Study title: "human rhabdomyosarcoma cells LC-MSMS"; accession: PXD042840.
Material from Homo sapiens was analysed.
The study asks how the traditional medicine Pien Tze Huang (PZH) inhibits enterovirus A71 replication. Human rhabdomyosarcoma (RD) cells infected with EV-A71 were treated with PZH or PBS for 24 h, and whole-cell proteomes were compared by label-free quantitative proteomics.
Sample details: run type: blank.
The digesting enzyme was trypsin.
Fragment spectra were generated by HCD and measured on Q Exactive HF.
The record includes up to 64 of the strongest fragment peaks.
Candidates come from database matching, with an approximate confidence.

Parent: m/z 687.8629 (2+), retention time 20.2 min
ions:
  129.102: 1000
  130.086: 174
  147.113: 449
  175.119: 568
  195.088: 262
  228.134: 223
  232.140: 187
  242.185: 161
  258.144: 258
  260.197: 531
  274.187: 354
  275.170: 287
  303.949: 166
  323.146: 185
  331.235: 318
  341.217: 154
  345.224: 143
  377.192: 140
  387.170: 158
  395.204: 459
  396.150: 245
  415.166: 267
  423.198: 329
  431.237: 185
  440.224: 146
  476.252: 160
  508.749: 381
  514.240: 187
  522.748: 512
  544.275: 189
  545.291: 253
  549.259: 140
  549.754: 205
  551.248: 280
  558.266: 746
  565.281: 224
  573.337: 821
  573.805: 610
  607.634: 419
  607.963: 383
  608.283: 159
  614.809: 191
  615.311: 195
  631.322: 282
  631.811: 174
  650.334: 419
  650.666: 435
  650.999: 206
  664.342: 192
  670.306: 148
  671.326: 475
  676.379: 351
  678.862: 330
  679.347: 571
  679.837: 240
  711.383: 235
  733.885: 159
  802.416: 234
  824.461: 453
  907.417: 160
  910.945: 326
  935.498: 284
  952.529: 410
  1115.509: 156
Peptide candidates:
1. LN[+0.9840]GHQLENHALK, almost certain
Chemical formula: C59H95N19O19 | Error: +4.4 ppm | Bond coverage: 10 of 11 | Source protein: Insulin-like growth factor 2 mRNA-binding protein 1 (IGF2BP1, Q9NZI8) | Location: 139-150 | Order taken from the database: E7-N8
Peak identities: 147.113 -> y1; 260.197 -> y2; 331.235 -> y3; 711.383 -> y6; 824.461 -> y7; 952.529 -> y8; 545.291 -> y9++; 573.805 -> y10++; 631.322 -> y11++; 423.198 -> b4; 664.342 -> b6; 907.417 -> b8; 522.748 -> b9++; 1115.509 -> b10; 558.266 -> b10++; 614.809 -> b11++; 129.102 -> y1-H2O; 130.086 -> y1-NH3; 242.185 -> y2-H2O; 935.498 -> y8-NH3; 514.240 -> b9-NH3++; 549.259 -> b10-H2O++; 549.754 -> b10-NH3++; 258.144 -> a3; 395.204 -> a4; 678.862 -> prec-H2O++; 679.347 -> prec-NH3++; 195.088 -> internal GH; 323.146 -> internal GHQ; 615.311 -> b11++ isotope